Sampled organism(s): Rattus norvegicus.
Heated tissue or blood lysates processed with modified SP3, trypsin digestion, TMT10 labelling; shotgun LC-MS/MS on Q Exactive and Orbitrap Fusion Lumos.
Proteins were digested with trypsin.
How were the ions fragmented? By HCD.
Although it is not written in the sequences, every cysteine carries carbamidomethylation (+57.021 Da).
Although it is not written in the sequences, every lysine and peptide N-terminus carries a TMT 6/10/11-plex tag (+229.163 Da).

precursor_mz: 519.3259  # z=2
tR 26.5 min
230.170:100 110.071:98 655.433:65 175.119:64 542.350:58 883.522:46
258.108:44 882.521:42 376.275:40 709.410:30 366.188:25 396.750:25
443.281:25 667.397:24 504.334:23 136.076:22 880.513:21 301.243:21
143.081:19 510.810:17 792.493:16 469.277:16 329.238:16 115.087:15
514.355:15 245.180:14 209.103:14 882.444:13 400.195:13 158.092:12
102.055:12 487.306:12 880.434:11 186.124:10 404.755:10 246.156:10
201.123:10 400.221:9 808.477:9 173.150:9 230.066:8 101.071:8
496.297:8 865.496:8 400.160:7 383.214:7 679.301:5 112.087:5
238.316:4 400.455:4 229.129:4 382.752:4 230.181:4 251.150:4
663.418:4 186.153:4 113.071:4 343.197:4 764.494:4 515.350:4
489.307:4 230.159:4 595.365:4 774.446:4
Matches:
- VNVIHAR	0.99
Formula: C43[13C]4H81N14[15N]O11
Protein match: AP-2 complex subunit mu (Ap2m1, P84092)
Neutral mass: 1036.637 Da
Residues the ladder does not order: none
Assigned peaks: y1+ = 175.119, y2+ = 246.156, y3+ = 383.214, y4+ = 496.297, y5+ = 595.365, y6+ = 709.410, b1+ = 329.238, b2+ = 443.281, b3+ = 542.350, b4+ = 655.433, b5+ = 792.493, b5++ = 396.750, y1-NH3+ = 158.092, y2-NH3+ = 229.129, y3-NH3+ = 366.188, a1+ = 301.243, a3+ = 514.355, a5+ = 764.494, precursor-NH3++ = 510.810, internal-HA = 209.103, internal-IH = 251.150, imm H = 110.071, imm R-NH3 = 112.087, tag ion = 230.170